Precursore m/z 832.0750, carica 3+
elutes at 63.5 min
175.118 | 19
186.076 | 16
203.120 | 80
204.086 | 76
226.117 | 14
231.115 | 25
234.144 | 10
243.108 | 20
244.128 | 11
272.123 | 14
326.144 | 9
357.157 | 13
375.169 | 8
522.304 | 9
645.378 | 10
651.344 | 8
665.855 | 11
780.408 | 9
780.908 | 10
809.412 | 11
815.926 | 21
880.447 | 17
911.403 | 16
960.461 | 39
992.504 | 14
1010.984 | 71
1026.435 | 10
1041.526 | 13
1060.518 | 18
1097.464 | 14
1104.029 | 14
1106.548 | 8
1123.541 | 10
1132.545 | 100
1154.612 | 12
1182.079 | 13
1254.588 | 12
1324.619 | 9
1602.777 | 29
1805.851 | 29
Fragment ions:
m/z 175.118: y1+
m/z 203.120: a2+
m/z 226.117: int. VGS-H2O
m/z 231.115: b2+
m/z 244.128: int. VGS
m/z 357.157: b4-H2O+
m/z 375.169: b4+
m/z 665.855: y12++
m/z 780.408: y14++
m/z 780.908: y14++ iso1
m/z 815.926: y15++
m/z 880.447: y16++
m/z 960.461: y17++
m/z 1010.984: y18++
m/z 1060.518: y19++
m/z 1104.029: y20++
m/z 1123.541: y21-H2O++
m/z 1132.545: y21++
m/z 1182.079: y22++
Suggested sequence: MVGSVTC(cam)EATQGSQTPVSETLRR, secure, 99%
Modifications: carbamidomethylation on C7
Elemental formula: C100H172N32O38S2
Mass error: +3.2 ppm
Share of listed intensity explained: 59%
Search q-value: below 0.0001
From protein: Ig-like domain-containing protein (A0A671TF04)
Taxon: Sparus aurata
Neutral mass: 2493.203 Da
Order not fixed by the main ion series: T10-Q11, G12-R22

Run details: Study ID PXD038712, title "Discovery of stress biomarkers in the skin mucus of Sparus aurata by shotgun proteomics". In terms of species, the sample is from Sparus aurata. Digest: trypsin. Instrument: Q Exactive.